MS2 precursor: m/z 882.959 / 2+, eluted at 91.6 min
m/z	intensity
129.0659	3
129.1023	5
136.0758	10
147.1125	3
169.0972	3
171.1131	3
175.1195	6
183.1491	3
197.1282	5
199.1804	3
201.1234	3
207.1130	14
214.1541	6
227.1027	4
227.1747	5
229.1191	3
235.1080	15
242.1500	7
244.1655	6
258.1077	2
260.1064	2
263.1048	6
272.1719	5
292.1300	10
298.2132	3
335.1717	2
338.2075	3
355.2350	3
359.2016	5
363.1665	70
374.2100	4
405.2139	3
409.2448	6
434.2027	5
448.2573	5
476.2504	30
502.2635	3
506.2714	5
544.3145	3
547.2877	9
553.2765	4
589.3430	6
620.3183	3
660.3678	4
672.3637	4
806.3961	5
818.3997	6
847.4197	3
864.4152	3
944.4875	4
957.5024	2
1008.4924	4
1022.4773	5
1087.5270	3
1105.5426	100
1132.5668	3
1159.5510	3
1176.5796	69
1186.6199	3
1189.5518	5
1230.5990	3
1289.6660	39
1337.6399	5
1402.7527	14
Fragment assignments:
175.1195,y(1)
272.1719,y(2)
359.2016,y(3)
506.2714,y(4)
620.3183,y(5)
806.3961,y(6)
1008.4924,y(8)
1105.5426,y(9)
553.2765,y(9)++
1176.5796,y(10)
1289.6660,y(11)
1402.7527,y(12)
235.1080,b(2)
363.1665,b(3)
476.2504,b(4)
660.3678,b(6)
1087.5270,y(9)-H2O
1159.5510,y(10)-NH3
207.1130,a(2)
335.1717,a(3)
448.2573,a(4)
169.0972,int AP
199.1804,int II-CO
214.1541,int QI-CO
227.1747,int II
242.1500,int QI
292.1300,int YQ
298.2132,int IIA
355.2350,int QII
405.2139,int YQI
136.0758,imm. Y
Leading candidate: AYQIIAPTTWNFSPR
How sure: 99%
Lower-ranked matches: n/a
Modifications: none; Chemical formula: C83H121N21O22; Theoretical neutral mass: 1763.8995 Da; Matched intensity: 78%; Backbone bonds with an ion: 12 of 14; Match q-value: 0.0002

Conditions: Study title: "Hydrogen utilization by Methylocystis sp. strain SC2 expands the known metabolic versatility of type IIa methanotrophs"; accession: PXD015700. The sample was prepared from Methylocystis hydrogenophila. Conditions of this sample: strain: SC2; material: cells. enzyme=trypsin. Acquired on Q Exactive.